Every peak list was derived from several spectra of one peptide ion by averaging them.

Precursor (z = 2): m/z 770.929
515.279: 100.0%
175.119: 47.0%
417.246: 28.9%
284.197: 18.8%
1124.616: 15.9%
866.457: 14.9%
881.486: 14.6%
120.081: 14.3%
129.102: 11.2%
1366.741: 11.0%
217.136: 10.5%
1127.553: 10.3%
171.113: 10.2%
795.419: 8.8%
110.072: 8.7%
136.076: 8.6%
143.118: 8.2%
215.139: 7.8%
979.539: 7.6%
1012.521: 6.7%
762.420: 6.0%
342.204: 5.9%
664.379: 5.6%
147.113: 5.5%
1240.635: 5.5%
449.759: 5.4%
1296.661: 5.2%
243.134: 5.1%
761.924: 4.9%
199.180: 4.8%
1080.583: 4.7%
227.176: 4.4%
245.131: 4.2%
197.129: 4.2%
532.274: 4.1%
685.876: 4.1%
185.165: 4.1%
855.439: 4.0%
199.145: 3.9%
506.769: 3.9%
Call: GLLLDMPLRDIER, 99%
Molecular formula: C67H117N19O20S | Backbone bonds with an ion: 7 of 12 | Source protein: DNA-directed RNA polymerase subunit beta' (rpoC, P0A8T7) | Position in protein: 125-137 | Organism: Escherichia coli | Stretches of unproven order: G1-L2, L4-D5, P7-R9, I11-E12
Fragment annotation: 175.119 [y1+ +R]; 417.246 [y3+ +IE]; 532.274 [y4+ +D]; 449.759 [y7++ +PLR]; 515.279 [y8++ +M]; 685.876 [y11++ +LLD]; 171.113 [b2+ +GL]; 284.197 [b3+ +L]; 1124.616 [b10+]; 1366.741 [b12+ +IE]; 881.486 [y7-NH3+]; 1012.521 [y8-NH3+]; 506.769 [y8-NH3++]; 1127.553 [y9-NH3+]; 1240.635 [y10-NH3+]; 143.118 [a2+]; 761.924 [p-H2O++]; 762.420 [p-NH3++]; 199.180 [int. LL-CO]; 215.139 [int. IE-CO]; 227.176 [int. LL]; 243.134 [int. IE]; 342.204 [int. LLD]

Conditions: The origin of the sample is Escherichia coli. Fragment ions were generated by HCD.